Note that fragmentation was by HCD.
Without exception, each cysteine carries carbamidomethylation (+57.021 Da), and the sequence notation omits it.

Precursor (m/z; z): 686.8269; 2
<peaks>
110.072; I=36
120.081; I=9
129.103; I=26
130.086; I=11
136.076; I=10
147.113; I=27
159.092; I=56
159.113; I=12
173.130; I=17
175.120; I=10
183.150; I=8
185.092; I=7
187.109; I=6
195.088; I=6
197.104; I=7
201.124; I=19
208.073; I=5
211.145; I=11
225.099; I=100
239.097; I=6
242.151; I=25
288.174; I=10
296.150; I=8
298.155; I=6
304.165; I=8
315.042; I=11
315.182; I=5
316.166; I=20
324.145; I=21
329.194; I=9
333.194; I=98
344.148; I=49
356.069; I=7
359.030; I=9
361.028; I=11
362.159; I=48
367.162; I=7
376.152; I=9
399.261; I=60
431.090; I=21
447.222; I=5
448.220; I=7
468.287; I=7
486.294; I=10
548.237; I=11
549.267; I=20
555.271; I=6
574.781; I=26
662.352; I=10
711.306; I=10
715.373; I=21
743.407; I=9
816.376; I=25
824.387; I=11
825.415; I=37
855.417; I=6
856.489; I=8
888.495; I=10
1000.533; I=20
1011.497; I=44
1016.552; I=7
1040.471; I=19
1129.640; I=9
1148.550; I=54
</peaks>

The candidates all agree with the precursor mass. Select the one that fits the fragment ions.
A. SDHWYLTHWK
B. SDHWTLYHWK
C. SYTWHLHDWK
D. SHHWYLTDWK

Candidate D.

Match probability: 0.99
Fragment ions: {"110.072": "imm H", "129.103": "y1-H2O+", "130.086": "y1-NH3+", "136.076": "imm Y", "147.113": "y1+", "159.092": "imm W", "197.104": "a2+", "225.099": "b2+", "296.150": "internal HW-CO", "315.182": "y2-H2O+", "316.166": "y2-NH3+", "324.145": "internal HW", "333.194": "y2+", "344.148": "b3-H2O+", "362.159": "b3+", "448.220": "y3+", "548.237": "b4+", "549.267": "y4+", "574.781": "y8++", "662.352": "y5+", "711.306": "b5+", "824.387": "b6+", "825.415": "y6+", "1011.497": "y7+", "1040.471": "b8+", "1148.550": "y8+"}